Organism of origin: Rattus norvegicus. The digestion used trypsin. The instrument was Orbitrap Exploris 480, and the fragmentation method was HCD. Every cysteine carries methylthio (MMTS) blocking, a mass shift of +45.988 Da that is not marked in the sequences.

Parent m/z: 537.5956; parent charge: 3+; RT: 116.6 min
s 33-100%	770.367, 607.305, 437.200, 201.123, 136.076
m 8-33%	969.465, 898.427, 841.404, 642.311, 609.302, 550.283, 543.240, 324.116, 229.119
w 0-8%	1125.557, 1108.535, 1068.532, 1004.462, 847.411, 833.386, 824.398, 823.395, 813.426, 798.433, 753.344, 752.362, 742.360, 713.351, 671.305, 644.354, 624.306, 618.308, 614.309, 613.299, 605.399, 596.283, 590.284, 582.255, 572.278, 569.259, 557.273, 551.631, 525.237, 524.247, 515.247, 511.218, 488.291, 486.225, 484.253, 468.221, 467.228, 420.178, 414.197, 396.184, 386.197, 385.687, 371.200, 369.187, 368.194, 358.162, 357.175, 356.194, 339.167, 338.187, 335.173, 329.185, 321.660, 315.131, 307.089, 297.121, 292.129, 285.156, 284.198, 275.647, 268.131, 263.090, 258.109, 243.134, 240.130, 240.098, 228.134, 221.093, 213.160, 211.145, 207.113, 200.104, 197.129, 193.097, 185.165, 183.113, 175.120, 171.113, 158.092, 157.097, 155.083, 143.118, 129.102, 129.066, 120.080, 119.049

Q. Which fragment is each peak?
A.
m/z 175.12: y1
m/z 324.12: y2
m/z 437.20: y3
m/z 550.28: y4
m/z 275.65: y4^2
m/z 607.31: y5
m/z 385.69: y6^2
m/z 898.43: y8
m/z 969.47: y9
m/z 1068.53: y10
m/z 1125.56: y11
m/z 229.12: b2
m/z 358.16: b3
m/z 486.23: b4
m/z 543.24: b5
m/z 642.31: b6
m/z 713.35: b7
m/z 770.37: b8
m/z 841.40: b9
m/z 1004.46: b10
m/z 158.09: y1-NH3
m/z 307.09: y2-NH3
m/z 420.18: y3-NH3
m/z 590.28: y5-NH3
m/z 1108.54: y11-NH3
m/z 525.24: b5-H2O
m/z 624.31: b6-H2O
m/z 752.36: b8-H2O
m/z 753.34: b8-NH3
m/z 823.40: b9-H2O
m/z 201.12: a2
m/z 515.25: a5
m/z 129.07: int. AG
m/z 129.10: int. GV-CO
m/z 143.12: int. VA-CO
m/z 157.10: int. GV
m/z 171.11: int. VA
m/z 193.10: int. YG-CO
m/z 200.10: int. AGA
m/z 221.09: int. YG
m/z 228.13: int. GVA
m/z 240.10: int. EQ-H2O
m/z 243.13: int. LE
m/z 258.11: int. EQ
m/z 263.09: int. LC
m/z 284.20: int. GLL
m/z 285.16: int. QGV
m/z 292.13: int. GAY
m/z 297.12: int. EQG-H2O
m/z 315.13: int. EQG
m/z 356.19: int. QGVA
m/z 414.20: int. EQGV
m/z 136.08: immonium Y

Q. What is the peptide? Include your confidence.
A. DLEQGVAGAYGLLCR - very strong, 99%

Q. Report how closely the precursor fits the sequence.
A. theoretical_mz=537.5937; error=+3.5 ppm.

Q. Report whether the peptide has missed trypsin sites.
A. Count: 0.

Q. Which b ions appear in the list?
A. b2, b3, b4, b5, b6, b7, b8, b9 and b10.